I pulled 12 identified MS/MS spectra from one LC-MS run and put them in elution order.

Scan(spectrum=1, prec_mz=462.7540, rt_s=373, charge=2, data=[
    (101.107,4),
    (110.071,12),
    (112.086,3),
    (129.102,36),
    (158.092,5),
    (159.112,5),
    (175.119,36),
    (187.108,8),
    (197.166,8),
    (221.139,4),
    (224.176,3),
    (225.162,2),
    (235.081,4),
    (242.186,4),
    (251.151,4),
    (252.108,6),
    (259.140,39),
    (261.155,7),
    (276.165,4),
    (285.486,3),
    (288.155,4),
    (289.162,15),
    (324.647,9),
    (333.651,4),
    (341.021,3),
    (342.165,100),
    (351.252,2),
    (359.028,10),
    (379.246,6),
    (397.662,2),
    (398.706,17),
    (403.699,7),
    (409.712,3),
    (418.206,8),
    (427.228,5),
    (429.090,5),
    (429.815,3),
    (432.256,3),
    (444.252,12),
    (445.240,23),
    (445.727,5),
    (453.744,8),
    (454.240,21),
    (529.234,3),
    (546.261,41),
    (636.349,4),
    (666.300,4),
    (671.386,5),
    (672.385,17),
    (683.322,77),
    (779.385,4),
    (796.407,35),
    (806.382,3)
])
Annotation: {"y5++": 342.165, "y5": 683.322, "y4": 546.261, "y1": 175.119, "y6": 796.407, "precursor-NH3++": 454.240, "y6++": 398.706, "y2": 289.162, "immonium H": 110.071, "y3": 418.206, "precursor-H2O++": 453.744, "b3": 379.246, "y1-NH3": 158.092, "y6-NH3": 779.385, "y5-NH3": 666.300, "a1": 101.107, "int(LH)": 251.151, "b2": 242.186, "b5": 636.349, "y5-NH3++": 333.651, "immonium R-NH3": 112.086, "y4-NH3": 529.234, "b2-H2O": 224.176, "a3": 351.252, "b2-NH3": 225.162}
Sequence: KLHQENR
How sure: firm

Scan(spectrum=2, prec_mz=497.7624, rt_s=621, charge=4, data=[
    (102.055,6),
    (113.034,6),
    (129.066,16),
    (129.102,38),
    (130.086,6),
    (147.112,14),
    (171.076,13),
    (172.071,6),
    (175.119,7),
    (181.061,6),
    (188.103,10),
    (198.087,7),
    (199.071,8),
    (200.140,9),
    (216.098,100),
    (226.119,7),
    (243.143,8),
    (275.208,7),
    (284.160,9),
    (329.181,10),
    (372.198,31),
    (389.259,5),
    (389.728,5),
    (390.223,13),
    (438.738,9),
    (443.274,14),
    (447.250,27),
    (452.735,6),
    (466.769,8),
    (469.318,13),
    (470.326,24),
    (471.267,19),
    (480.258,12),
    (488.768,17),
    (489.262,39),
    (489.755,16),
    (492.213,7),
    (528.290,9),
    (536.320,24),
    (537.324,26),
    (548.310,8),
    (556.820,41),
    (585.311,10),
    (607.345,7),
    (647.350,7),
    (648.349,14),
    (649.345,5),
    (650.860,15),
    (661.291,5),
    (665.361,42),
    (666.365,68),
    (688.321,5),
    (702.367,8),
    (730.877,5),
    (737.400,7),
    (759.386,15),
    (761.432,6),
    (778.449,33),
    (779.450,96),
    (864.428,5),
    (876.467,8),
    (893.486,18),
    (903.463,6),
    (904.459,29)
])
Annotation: {"y9++": 556.820, "y1-H2O": 129.102, "b4": 372.198, "b5": 471.267, "y11++": 650.860, "y14++": 759.386, "y1": 147.112, "a5": 443.274, "b7": 585.311, "b6": 528.290, "y9-NH3++": 548.310, "y12++": 702.367, "y10++": 607.345, "y1-NH3": 130.086, "b8": 688.321, "y13++": 730.877}
Sequence: RTGGVGGCSTPGRVWKNQK
How sure: good
Further peaks fit a co-eluting peptide: TNIEFNKK, charge 2, m/z 497.27; its peaks: b2 216.098, y2 275.208, b3 329.181, y4 536.320, y5 665.361, y6 778.449

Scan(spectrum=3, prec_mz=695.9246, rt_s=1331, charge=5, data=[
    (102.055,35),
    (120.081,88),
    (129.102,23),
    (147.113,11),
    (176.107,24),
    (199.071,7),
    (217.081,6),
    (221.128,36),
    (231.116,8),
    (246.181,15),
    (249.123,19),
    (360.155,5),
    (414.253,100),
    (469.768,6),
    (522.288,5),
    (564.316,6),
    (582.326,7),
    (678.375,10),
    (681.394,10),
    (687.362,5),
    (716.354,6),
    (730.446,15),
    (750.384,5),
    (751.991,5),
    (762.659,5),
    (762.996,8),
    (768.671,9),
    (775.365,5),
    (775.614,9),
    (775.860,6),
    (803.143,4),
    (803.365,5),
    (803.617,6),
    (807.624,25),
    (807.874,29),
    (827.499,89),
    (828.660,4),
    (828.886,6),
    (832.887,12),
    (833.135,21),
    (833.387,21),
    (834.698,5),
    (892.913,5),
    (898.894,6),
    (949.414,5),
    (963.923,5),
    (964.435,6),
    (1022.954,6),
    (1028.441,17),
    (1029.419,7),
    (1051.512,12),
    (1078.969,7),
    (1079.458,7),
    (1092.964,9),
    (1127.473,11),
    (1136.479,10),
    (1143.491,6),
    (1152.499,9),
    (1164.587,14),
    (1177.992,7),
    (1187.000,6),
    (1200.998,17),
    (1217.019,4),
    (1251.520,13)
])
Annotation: {"y8++": 414.253, "y8": 827.499, "immonium F": 120.081, "a2": 221.128, "immonium E": 102.055, "y1-H2O": 129.102, "b2": 249.123, "y7": 730.446, "y2": 246.181, "b21-H2O++": 1251.520, "y1": 147.113, "b19++": 1152.499, "b19+++": 768.671, "b2-H2O": 231.116, "int(ES-H2O)": 199.071, "int(PGGLKE)": 582.326, "b16++": 1022.954, "y14++": 716.354, "b13++": 828.886, "b19-H2O++": 1143.491, "int(ES)": 217.081, "y9-H2O++": 469.768, "b3-H2O": 360.155, "y10++": 522.288, "b14++": 892.913, "b20++": 1217.019}
Sequence: FTELDDEREHRLDQMESGDESEPGGLKEVK
How sure: good

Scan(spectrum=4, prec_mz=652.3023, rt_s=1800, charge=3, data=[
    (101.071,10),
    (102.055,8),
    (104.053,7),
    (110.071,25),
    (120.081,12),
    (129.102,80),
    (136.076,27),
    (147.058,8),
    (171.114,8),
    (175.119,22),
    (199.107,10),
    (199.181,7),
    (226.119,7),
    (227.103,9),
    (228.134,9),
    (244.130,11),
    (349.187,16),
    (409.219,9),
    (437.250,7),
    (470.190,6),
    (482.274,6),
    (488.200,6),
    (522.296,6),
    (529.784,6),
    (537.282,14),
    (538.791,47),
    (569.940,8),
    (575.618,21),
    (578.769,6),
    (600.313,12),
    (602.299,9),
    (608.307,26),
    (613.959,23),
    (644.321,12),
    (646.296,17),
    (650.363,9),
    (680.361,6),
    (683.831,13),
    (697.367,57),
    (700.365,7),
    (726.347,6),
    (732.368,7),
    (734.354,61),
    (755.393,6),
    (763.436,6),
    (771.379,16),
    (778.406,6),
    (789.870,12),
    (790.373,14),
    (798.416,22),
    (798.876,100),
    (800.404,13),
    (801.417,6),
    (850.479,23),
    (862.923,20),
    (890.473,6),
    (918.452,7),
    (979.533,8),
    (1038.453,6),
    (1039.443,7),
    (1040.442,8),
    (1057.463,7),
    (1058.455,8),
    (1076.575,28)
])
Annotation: {"y12++": 798.876, "y11++": 734.354, "immonium Y": 136.076, "y14+++": 613.959, "y1": 175.119, "y13+++": 575.618, "y13++": 862.923, "precursor-H2O+++": 646.296, "y6": 771.379, "y12-H2O++ iso1": 790.373, "y4": 537.282, "y10++": 683.831, "y12-H2O++": 789.870, "immonium F": 120.081, "immonium Q": 101.071, "y3": 409.219, "y9++": 602.299, "immonium E": 102.055, "y7": 918.452, "b4": 488.200, "b4-H2O": 470.190}
Sequence: DDKETYREFYAQFSR
How sure: firm

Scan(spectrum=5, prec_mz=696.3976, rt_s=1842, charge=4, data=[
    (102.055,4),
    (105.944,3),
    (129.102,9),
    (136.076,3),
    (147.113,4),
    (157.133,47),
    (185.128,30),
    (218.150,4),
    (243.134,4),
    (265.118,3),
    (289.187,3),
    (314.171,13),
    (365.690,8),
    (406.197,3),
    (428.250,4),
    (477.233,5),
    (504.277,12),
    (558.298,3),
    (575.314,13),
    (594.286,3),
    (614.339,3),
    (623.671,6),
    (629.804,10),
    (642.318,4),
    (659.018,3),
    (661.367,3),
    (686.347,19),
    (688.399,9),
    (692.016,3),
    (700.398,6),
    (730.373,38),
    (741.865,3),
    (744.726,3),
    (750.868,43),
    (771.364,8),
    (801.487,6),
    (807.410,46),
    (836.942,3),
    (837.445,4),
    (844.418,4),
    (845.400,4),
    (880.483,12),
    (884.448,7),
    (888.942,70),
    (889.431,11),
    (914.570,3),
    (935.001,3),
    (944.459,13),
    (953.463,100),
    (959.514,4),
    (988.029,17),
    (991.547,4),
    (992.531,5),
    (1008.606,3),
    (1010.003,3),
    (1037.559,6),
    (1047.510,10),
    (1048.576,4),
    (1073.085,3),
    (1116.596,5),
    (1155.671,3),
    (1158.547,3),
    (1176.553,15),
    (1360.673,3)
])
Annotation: {"y6": 575.314, "y5": 504.277, "y1-H2O": 129.102, "y7": 688.399, "y8": 801.487, "b18+++": 623.671, "b19++": 991.547, "b16++ iso1": 837.445, "y1": 147.113, "immonium E": 102.055, "b18++": 935.001, "b16++": 836.942, "b19+++": 661.367, "y9": 914.570, "b16+++": 558.298}
Sequence: ATNLHALEAALKSQHSPVILIAGGKDK
How sure: good
Further peaks fit a co-eluting peptide: ALEYLEIARDADPESQAAK, charge 3, m/z 697.35; its peaks: b2 185.128, y2 218.150, y3 289.187, b3 314.171, b4 477.233, y7 730.373, y8 845.400, b12 1360.673

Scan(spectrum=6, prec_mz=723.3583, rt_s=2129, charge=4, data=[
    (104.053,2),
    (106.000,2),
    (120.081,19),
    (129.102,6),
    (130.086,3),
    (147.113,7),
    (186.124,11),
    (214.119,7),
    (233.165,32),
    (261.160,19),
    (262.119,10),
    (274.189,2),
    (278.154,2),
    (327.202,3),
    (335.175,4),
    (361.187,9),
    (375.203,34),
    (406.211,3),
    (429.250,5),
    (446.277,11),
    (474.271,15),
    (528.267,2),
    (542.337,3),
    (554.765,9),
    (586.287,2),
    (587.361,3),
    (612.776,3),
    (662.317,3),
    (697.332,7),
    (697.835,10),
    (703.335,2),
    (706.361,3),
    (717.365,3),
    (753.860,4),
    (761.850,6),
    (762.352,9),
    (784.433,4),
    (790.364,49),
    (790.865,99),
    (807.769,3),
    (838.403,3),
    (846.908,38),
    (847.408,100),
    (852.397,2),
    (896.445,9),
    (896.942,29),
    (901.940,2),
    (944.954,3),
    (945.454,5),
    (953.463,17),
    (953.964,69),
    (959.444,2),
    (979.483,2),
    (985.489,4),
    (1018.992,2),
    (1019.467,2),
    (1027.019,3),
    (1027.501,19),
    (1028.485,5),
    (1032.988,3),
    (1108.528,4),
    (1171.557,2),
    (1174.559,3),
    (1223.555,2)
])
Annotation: {"immonium F": 120.081, "b16++": 953.463, "b6": 697.332, "b16-NH3++ iso1": 945.454, "y12++": 753.860, "y8": 985.489, "b16-NH3++": 944.954, "b10": 1174.559, "y11++": 703.335, "y9++": 586.287, "y9": 1171.557, "y2": 274.189}
Sequence: FESPVHVTYNPLTYAWGPHEQYVR
How sure: good
Further peaks fit a co-eluting peptide: IFNVLGEAVDERGGLSCAGMK, charge 3, m/z 722.70; its peaks: y1 147.113, b2 261.160, y2 278.154, y3 335.175, b3 375.203, y4 406.211, b4 474.271, y10 979.483, y11 1108.528, y12 1223.555

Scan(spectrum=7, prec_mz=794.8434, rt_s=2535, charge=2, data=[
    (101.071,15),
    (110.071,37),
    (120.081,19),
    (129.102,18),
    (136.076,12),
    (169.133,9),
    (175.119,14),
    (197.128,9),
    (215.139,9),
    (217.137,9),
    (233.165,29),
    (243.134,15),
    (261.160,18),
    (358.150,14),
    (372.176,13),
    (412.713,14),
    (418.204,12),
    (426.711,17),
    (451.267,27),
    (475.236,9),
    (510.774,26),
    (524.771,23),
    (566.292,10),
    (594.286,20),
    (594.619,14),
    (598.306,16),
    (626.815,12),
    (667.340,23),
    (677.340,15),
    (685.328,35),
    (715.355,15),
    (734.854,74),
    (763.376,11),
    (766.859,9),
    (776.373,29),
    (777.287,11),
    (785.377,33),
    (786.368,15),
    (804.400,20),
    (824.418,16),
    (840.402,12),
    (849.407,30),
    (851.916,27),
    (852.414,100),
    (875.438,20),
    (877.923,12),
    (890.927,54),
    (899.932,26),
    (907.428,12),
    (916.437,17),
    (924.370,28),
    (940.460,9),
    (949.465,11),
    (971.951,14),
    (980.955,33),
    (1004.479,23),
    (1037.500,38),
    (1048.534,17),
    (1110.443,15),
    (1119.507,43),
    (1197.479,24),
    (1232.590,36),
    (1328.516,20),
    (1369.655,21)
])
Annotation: {"a2": 233.165, "y8": 924.370, "y10": 1197.479, "y11": 1328.516, "immonium F": 120.081, "b2": 261.160, "y9": 1110.443, "y1": 175.119, "y4": 418.204}
Sequence: FIMSWFEDDGEGR
How sure: good
Further peaks fit a co-eluting peptide: MIERGQHPVFGTDTQTVLEEIGYHLDEAHTDLYR, charge 5, m/z 794.99; its peaks: y3 451.267, y4 566.292, y5 667.340, b6 715.355, y6 804.400, b7 852.414, y7 875.438, b8 949.465, y8 1004.479, b9 1048.534, y9 1119.507, y10 1232.590, y11 1369.655

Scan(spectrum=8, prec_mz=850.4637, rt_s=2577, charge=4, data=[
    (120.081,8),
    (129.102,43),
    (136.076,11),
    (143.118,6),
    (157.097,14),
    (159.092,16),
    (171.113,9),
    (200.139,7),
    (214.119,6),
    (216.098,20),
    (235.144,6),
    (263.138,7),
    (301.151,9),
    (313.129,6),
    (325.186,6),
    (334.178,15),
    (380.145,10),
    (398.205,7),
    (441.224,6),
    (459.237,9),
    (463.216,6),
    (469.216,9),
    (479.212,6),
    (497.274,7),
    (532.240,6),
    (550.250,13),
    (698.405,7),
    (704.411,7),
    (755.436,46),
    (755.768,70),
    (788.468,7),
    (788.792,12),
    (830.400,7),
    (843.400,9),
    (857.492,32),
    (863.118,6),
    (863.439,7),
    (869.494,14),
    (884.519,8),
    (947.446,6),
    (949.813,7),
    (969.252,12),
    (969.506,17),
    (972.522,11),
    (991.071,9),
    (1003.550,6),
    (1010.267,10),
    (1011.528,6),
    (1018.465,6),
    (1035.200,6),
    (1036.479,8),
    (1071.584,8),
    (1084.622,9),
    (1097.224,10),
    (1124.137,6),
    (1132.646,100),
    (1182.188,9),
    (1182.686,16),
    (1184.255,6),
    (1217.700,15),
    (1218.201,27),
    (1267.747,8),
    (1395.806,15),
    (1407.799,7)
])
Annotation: {"y21++": 1132.646, "y21+++ iso1": 755.768, "y21+++": 755.436, "a2": 129.102, "y8": 857.492, "y23++ iso1": 1218.201, "immonium W": 159.092, "y22++ iso1": 1182.686, "y23++": 1217.700, "y13": 1395.806, "int(YVA)": 334.178, "b2": 157.097, "y9": 972.522, "immonium Y": 136.076, "int(SEY)": 380.145, "int(VA)": 171.113, "b5-H2O": 469.216, "y22++": 1182.188, "y18++": 991.071, "b4": 301.151, "y16++": 884.519, "b10": 1036.479, "y10": 1071.584, "int(YV)": 263.138, "y13++": 698.405, "int(PSVNV)": 497.274, "int(PSVN)": 398.205, "int(VA-CO)": 143.118, "int(EYVA)": 463.216, "b3": 214.119, "int(YV-CO)": 235.144, "y21-NH3++": 1124.137, "b10-H2O": 1018.465, "int(SEYV)": 479.212, "int(PVQ)": 325.186}
Sequence: GVGSWSEYVAVPSVNVMKLPVKVDPVQAAMLK
How sure: good

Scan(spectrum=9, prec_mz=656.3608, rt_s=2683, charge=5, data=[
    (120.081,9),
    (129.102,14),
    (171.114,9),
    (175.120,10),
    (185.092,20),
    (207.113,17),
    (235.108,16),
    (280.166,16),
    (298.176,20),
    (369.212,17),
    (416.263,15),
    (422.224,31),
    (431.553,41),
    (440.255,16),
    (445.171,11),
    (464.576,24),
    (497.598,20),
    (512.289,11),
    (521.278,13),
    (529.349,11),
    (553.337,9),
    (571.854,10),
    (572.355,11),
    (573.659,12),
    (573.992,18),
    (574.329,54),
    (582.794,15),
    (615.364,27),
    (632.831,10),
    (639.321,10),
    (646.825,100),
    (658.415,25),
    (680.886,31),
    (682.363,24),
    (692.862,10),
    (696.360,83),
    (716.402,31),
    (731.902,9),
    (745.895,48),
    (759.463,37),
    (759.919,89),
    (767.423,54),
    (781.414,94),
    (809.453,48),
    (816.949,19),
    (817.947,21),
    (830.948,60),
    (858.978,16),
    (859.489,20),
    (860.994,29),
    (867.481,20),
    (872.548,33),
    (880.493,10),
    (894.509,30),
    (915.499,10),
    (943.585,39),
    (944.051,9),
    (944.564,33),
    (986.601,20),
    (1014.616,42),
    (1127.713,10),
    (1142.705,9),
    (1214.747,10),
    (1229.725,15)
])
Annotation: {"b11++": 646.825, "b14++": 781.414, "y15++": 759.919, "b12++": 696.360, "b15++": 830.948, "b13++": 745.895, "y16++": 809.453, "b11+++": 431.553, "y13++": 680.886, "y14++": 716.402, "y18++": 894.509, "y12++": 615.364, "b12+++": 464.576, "b13+++": 497.598, "y9": 986.601, "y17++": 858.978, "b10++": 582.794, "y4": 416.263, "y12": 1229.725, "b14+++": 521.278, "y5": 529.349, "y11++ iso1": 572.355, "y1": 175.120, "b16++": 880.493, "y11++": 571.854, "y19++": 944.051, "int(VA)": 171.114}
Sequence: RIHETAREGNQVVAVVSAMSGVTDKLIGLAR
How sure: firm

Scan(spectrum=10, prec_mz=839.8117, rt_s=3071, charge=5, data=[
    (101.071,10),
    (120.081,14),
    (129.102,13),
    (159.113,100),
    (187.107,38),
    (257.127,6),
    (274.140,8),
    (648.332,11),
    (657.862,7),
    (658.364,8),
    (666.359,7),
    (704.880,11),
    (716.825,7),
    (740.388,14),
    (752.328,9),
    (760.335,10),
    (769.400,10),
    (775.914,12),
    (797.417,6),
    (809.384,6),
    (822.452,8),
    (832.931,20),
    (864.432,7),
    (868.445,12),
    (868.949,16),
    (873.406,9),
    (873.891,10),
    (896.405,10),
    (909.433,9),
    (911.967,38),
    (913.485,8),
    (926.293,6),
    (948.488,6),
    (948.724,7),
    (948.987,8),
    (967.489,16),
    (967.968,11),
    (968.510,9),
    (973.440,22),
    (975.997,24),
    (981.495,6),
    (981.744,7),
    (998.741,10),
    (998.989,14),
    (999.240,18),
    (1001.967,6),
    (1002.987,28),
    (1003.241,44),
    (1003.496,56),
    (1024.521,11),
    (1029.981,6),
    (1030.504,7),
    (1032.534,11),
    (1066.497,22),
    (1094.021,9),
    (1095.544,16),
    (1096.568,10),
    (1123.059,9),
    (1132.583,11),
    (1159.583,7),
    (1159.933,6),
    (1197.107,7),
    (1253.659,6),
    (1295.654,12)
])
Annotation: {"a2": 159.113, "y17++": 911.967, "b2": 187.107, "y18++": 975.997, "b20++": 1066.497, "y15++": 832.931, "y16++ iso1": 868.949, "y9": 1095.544, "y18-NH3++": 967.489, "y13++": 740.388, "y11": 1295.654, "y16++": 868.445, "y14++": 775.914, "y11++": 648.332, "y21++": 1132.583, "y8": 1024.521, "y12++": 704.880, "y19++": 1032.534, "immonium Q": 101.071, "y7": 896.405, "b3": 274.140, "y5": 666.359, "y22++": 1197.107, "y23++": 1253.659, "int(ANA)": 257.127, "b19++": 1001.967}
Sequence: SVSMDTVENAKSTMHALEAEIQSANAAITVAKDDLNYTR
How sure: firm

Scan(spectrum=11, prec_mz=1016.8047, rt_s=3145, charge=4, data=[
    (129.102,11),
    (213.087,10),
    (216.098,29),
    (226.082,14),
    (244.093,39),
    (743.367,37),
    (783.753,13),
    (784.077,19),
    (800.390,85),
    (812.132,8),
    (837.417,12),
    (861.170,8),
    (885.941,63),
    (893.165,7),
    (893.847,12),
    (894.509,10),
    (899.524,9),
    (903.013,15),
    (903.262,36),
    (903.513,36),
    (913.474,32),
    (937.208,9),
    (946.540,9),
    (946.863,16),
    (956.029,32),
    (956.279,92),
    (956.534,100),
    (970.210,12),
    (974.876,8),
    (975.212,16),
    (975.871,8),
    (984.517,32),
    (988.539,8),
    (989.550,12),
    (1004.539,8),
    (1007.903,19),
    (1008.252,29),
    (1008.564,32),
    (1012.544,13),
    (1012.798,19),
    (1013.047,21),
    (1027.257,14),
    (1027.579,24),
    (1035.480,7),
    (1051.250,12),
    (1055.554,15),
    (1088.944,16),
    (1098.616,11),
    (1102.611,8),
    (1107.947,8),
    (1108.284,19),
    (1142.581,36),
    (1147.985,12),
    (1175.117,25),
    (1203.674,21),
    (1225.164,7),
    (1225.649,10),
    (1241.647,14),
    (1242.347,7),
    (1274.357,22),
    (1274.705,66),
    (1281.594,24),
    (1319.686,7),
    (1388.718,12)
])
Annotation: {"y37++++ iso2": 956.534, "y37++++ iso1": 956.279, "y8": 800.390, "b24++": 1274.705, "b2": 244.093, "y7": 743.367, "y12": 1142.581, "y37++++": 956.029, "y10": 984.517, "y9": 913.474, "a2": 216.098, "b29+++": 1027.579, "y37+++": 1274.357, "precursor-NH3++++ iso2": 1013.047, "y35+++": 1203.674, "b32+++ iso1": 1108.284, "precursor-NH3++++ iso1": 1012.798, "b31+++": 1088.944, "b27+++ iso1": 975.212, "y11": 1055.554, "b2-H2O": 226.082, "y13": 1241.647, "precursor-NH3++++": 1012.544, "b30+++": 1051.250, "y14": 1388.718, "y32+++": 1098.616, "b32+++": 1107.947, "b27+++": 974.876, "b23++": 1225.164}
Sequence: NEPDPAFSLKPVAARLSELLGKDVKFVSAAIGPEAEAAR
How sure: good

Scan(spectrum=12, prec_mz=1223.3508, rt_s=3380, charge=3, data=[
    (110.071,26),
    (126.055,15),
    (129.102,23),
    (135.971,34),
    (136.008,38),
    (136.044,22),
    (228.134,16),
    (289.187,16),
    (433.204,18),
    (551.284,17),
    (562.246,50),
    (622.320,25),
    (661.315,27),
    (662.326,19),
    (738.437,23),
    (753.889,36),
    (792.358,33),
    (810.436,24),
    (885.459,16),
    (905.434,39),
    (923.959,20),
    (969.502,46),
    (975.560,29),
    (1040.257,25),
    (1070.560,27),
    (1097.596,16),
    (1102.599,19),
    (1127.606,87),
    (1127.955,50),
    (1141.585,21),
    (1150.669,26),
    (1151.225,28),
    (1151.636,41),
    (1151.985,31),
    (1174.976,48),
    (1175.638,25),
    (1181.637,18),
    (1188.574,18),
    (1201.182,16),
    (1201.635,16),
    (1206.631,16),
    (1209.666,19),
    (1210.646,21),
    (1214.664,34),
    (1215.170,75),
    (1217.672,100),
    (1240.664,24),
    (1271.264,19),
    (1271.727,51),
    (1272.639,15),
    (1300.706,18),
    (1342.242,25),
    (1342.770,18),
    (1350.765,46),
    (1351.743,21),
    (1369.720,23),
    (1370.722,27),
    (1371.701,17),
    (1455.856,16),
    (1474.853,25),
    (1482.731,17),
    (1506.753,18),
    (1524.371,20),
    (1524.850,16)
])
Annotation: {"precursor-NH3+++": 1217.672, "y11": 1127.606, "y9": 969.502, "y14++": 753.889, "b18++": 975.560, "y10": 1070.560, "y13 iso1": 1370.722, "immonium H": 110.071, "b14": 1474.853, "y6": 622.320, "y12": 1240.664, "y15++": 810.436, "y1-H2O": 129.102, "y13": 1369.720, "y14": 1506.753, "y5": 551.284, "y20++": 1097.596, "y3": 289.187, "int(AVG)": 228.134}
Sequence: LVAVGLRPINNIVDITNFVLHELGTPLHAFDAAK
How sure: good

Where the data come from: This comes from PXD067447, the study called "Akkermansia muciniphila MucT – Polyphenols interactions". The sample under study is from Akkermansia muciniphila ATCC BAA-835. Conditions of this sample: strain: MucT (ATCC BAA-835); material: cells; medium: basal medium; treatment: vehicle control; time: 12 h. The digestion used trypsin. MS instrument: Orbitrap Exploris 480 | fragmentation: HCD.